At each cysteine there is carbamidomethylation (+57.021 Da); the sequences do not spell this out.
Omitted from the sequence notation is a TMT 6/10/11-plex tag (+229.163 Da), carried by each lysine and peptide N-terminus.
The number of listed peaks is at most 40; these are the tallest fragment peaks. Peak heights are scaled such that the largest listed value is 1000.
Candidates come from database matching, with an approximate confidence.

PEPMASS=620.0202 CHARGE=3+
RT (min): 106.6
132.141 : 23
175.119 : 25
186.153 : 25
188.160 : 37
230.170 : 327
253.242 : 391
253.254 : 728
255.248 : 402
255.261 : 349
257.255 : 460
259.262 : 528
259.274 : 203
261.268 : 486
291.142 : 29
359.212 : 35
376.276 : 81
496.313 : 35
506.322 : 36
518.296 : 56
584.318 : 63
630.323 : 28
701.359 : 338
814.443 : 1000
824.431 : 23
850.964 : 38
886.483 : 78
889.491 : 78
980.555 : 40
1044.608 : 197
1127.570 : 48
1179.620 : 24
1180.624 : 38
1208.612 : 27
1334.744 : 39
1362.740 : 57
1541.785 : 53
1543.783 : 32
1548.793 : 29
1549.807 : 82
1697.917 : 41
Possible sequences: unknown

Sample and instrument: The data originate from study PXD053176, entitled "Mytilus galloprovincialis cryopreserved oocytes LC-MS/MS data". The sample analysed here came from Mytilus galloprovincialis. Enzyme: trypsin. Acquired on LTQ Orbitrap Elite.